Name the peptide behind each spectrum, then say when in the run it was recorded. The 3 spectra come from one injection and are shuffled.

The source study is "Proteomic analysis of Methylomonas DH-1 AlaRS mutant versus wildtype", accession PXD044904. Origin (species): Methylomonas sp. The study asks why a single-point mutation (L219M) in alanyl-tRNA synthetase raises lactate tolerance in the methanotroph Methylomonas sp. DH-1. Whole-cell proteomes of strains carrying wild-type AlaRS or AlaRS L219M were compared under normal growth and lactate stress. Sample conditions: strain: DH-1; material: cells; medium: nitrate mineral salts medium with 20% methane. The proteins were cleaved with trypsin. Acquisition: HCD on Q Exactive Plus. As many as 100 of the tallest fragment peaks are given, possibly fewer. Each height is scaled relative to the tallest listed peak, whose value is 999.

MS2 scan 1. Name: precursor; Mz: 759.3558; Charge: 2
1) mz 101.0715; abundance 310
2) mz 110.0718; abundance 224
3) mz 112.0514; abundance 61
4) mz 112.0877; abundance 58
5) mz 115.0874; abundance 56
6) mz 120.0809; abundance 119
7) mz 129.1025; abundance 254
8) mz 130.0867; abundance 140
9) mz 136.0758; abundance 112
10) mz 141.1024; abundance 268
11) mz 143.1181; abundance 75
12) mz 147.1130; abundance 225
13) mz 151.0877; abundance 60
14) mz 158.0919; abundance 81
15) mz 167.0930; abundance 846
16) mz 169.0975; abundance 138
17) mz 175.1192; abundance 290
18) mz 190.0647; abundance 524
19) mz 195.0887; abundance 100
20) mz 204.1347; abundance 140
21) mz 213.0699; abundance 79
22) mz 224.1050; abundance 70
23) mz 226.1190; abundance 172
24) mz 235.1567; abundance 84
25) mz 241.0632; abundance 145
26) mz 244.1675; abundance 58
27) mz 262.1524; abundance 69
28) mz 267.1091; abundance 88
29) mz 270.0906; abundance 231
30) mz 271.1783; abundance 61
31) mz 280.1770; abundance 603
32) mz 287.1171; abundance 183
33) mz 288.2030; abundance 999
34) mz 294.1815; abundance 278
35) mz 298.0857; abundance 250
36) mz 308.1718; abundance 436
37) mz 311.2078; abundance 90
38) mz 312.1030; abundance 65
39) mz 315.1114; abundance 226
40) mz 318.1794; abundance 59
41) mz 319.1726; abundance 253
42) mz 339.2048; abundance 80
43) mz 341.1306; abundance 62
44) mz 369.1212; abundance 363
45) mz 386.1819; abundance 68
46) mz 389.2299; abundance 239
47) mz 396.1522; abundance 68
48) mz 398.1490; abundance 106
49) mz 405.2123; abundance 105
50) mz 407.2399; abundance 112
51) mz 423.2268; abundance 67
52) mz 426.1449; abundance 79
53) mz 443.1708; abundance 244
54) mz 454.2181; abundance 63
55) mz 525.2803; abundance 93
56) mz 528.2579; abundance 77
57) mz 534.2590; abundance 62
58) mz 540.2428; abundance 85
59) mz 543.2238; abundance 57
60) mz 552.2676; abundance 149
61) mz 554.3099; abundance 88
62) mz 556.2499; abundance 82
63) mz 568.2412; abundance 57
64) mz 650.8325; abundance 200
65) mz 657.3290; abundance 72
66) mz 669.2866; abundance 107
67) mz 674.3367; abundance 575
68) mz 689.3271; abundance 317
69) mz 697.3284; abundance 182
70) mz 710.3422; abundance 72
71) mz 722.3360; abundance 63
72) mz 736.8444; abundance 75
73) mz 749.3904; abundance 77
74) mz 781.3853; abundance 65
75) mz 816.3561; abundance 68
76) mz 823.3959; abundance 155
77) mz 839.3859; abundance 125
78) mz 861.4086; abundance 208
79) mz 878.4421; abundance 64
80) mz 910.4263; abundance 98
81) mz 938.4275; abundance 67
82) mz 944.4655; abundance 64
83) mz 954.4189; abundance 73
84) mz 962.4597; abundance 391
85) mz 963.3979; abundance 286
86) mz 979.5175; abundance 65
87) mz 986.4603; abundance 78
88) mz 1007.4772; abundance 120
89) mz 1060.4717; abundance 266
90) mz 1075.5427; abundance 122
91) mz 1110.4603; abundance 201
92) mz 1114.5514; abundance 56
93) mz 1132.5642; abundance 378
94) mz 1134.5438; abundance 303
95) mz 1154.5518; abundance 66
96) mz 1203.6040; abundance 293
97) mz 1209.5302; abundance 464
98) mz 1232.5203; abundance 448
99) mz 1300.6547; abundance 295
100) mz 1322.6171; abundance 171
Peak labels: y(1) +K (147.1130), y(2) +F (294.1815), y(3) +E (423.2268), y(4) +E (552.2676), y(5) +H (689.3271), y(7) +TA (861.4086), y(8) +T (962.4597), y(9) +L (1075.5427), y(10) +G (1132.5642), y(11) +A (1203.6040), y(12) +P (1300.6547), y(12)(2+) (650.8325), b(2) +[+57.0215]-C[+57.0215]P (315.1114), b(4) +AG (443.1708), b(5) +L (556.2499), y(1)-H2O (129.1025), y(1)-NH3 (130.0867), y(3)-H2O (405.2123), y(4)-H2O (534.2590), y(10)-H2O (1114.5514), a(1) (190.0647), a(2) (287.1171), a(5) (528.2579), internal PAG (226.1190), internal PAGL (339.2048), internal HEE (396.1522), internal HEEF (543.2238), imm(H) (110.0718), imm(F) (120.0809)
Ranked matches:
  [+57.0215]-C[+57.0215]PAGLTTAHEEFK | 90%
Retention time: 18.8 min

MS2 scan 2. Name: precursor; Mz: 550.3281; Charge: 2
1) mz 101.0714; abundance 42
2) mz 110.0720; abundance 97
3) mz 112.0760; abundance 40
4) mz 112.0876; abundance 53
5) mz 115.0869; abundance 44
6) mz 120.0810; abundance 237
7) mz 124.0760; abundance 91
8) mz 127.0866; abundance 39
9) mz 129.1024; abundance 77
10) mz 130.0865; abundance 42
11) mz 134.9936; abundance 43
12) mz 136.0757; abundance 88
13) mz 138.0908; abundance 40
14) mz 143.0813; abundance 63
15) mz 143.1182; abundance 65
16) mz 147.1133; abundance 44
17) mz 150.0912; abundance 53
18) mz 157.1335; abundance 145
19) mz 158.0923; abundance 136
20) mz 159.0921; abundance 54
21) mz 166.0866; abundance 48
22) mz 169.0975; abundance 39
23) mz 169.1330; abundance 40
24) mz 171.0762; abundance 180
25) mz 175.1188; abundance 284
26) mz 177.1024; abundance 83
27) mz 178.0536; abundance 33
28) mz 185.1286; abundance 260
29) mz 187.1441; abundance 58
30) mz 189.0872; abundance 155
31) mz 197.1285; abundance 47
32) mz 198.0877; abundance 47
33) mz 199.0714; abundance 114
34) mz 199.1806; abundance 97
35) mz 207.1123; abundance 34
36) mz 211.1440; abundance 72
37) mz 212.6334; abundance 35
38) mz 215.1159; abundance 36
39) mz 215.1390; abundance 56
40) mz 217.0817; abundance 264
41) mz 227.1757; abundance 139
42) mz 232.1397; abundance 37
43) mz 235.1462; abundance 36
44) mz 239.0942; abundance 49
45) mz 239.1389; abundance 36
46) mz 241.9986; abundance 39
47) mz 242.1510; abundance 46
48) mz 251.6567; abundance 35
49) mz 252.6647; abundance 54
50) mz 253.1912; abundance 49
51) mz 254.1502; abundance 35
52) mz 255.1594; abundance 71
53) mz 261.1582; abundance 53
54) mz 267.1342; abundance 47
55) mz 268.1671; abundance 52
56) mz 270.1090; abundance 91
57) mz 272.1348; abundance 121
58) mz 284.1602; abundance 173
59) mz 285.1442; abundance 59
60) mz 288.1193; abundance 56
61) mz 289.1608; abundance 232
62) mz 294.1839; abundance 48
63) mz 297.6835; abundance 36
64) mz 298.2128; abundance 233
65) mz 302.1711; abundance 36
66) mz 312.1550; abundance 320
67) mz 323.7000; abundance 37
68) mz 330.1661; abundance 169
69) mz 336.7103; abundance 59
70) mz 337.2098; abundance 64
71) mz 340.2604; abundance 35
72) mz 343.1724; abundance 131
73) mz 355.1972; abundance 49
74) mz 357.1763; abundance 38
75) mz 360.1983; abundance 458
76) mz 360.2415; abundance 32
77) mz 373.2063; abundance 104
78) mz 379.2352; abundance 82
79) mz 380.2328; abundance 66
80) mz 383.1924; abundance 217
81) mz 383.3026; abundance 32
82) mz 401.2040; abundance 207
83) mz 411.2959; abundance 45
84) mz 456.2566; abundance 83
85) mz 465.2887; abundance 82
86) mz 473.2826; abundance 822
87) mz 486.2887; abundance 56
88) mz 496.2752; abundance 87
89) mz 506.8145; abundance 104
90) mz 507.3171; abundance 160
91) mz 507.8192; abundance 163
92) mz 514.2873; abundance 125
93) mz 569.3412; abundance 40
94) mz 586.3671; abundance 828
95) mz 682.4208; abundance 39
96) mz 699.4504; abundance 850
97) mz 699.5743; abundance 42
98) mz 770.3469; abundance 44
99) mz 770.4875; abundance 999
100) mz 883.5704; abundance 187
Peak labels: y(1) +R (175.1188), y(2) +G (232.1397), y(3) +G (289.1608), y(4) +A (360.1983), y(5) +L (473.2826), y(6) +I (586.3671), y(7) +L (699.4504), y(8) +A (770.4875), y(9) +I (883.5704), b(2) +N[+0.9840]T (217.0817), b(3) +I (330.1661), b(4) +A (401.2040), b(5) +L (514.2873), y(1)-NH3 (158.0923), y(2)-NH3 (215.1159), y(3)-NH3 (272.1348), y(4)-NH3 (343.1724), y(5)-NH3 (456.2566), y(6)-NH3 (569.3412), y(7)-NH3 (682.4208), b(2)-H2O (199.0714), b(3)-H2O (312.1550), b(4)-H2O (383.1924), b(5)-H2O (496.2752), a(2) (189.0872), a(3) (302.1711), a(4) (373.2063), a(5) (486.2887), internal IA-CO (157.1335), internal IA (185.1286), internal TI-CO (187.1441), internal TI-H2O (197.1285), internal LI-CO (199.1806), internal TI (215.1390), internal LI (227.1757), internal LAG (242.1510), internal IAL (298.2128), internal LIL (340.2604), internal IALI (411.2959), imm(R-NH3) (112.0876)
Ranked matches:
  N[+0.9840]TIALILAGGR | 99%
Retention time: 46.0 min

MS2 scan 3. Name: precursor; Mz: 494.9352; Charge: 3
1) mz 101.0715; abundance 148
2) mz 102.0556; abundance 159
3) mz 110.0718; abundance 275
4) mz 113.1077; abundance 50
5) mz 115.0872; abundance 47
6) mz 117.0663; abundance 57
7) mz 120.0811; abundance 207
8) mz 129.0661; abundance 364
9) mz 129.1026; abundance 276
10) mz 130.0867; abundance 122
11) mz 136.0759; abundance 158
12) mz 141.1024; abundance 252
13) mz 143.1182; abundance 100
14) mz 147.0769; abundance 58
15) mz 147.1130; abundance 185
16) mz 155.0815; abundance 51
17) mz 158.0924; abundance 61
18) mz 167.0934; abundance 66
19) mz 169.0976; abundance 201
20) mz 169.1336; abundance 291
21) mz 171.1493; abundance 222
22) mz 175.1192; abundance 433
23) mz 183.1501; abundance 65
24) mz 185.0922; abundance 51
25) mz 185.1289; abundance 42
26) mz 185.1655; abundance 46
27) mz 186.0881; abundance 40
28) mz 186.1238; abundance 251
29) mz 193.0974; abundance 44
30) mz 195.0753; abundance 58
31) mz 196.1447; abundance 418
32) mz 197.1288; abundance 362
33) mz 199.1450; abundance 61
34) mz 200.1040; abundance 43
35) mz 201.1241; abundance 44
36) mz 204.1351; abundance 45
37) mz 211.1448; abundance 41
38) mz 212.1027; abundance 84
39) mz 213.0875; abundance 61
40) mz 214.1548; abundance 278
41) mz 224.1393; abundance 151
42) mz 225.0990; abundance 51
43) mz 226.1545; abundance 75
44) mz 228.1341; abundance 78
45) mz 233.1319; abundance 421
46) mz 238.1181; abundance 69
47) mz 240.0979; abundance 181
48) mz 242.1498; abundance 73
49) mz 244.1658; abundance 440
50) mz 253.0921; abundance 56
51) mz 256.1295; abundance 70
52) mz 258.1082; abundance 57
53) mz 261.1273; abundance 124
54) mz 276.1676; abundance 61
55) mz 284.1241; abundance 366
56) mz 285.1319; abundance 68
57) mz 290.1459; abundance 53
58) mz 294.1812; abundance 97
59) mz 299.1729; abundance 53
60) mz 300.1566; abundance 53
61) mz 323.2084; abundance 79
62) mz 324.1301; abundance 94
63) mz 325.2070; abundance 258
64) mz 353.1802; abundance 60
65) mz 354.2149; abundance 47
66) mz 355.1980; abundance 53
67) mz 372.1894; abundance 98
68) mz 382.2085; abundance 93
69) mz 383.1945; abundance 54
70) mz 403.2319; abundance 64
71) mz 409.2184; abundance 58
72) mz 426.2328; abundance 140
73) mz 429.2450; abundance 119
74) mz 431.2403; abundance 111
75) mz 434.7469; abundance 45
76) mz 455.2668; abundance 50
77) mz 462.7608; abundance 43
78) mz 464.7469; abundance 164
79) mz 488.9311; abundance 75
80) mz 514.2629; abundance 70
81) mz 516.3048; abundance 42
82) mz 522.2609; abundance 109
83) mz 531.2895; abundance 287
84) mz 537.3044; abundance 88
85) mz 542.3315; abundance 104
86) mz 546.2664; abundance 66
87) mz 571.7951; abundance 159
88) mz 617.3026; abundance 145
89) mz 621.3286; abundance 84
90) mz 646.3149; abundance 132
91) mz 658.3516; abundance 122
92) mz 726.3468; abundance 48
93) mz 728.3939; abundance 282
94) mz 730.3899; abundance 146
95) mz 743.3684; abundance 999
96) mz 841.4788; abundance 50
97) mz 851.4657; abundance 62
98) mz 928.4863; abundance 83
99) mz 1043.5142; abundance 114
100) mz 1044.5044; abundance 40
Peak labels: y(1) +R (175.1192), y(2) +D (290.1459), y(3) +L (403.2319), y(4) +Q (531.2895), y(5) +D (646.3149), y(6) +P (743.3684), y(6)(2+) (372.1894), y(7) +K[+57.0215] (928.4863), y(7)(2+) (464.7469), y(8) +D (1043.5142), y(8)(2+) (522.2609), y(9)(2+) +V (571.7951), y(10)(2+) +V (621.3286), b(2) +QI (242.1498), y(1)-NH3 (158.0924), y(4)-NH3 (514.2629), y(6)-NH3 (726.3468), b(2)-H2O (224.1393), b(3)-H2O (323.2084), b(5)-H2O (537.3044), a(1) (101.0715), a(2) (214.1548), p-H2O(3+) (488.9311)
Ranked matches:
  QIVVDK[+57.0215]PDQLDR | 90%
Retention time: 18.2 min